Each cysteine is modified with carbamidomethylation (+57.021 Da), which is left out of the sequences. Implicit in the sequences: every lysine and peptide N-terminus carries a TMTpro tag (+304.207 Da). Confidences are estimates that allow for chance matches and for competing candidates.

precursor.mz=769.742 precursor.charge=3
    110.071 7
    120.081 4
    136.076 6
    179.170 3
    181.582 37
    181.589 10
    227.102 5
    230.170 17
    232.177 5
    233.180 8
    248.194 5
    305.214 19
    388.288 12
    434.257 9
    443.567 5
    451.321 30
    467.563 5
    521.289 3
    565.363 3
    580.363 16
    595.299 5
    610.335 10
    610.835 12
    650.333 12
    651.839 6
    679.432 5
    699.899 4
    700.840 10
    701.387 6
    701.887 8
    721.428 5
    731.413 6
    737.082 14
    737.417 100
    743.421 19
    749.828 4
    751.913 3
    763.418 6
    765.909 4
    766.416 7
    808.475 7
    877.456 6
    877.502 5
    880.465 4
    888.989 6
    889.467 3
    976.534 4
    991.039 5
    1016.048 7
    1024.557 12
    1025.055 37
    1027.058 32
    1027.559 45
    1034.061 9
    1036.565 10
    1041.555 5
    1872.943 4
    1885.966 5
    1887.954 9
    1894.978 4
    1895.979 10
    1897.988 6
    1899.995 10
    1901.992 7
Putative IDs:
1. ESELNVSRIS[Phospho]EVEK | 95%
PTMs: phosphorylation on S10
Formula: C83[13C]14H166N21[15N]4O36P
Backbone bonds with an ion: 11 of 13
Source protein: Uncharacterized protein (PF3D7_1327300, A0A5K1K8E0)
Position in protein: 700-713
Annotation: y_1 (451.321); tag ion (305.214); y_2 (580.363); prec-H3PO4 3+ (737.082); b_3 (650.333); b_8 2+ iso1 (610.835); b_8 2+ (610.335); b_1 (434.257); b_10-H3PO4 2+ iso1 (701.887); y_4 (808.475); b_4 (763.418); b_5 (877.456); b_10-H3PO4 2+ (701.387); y_3 (679.432); y_5-H3PO4 (877.502); b_6 (976.534); b_11-H3PO4 2+ (765.909); b_2 (521.289)

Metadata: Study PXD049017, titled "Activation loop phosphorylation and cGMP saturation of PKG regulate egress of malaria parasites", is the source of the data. organism=Plasmodium falciparum 3D7. Experimental condition: strain: 3D7; material: schizonts; treatment: compound 2 for 2 h then washout for 15 min; extract: phosphopeptides (SMOAC TiO2 and Fe-NTA), high pH reversed-phase fraction; tmt mix: PKG-GFP control, pkg T695A and pkg T695E lines (rapamycin treated), 3 biological x 2 technical replicates; fraction: 4. Enzyme: trypsin. Acquired on Orbitrap Eclipse with HCD.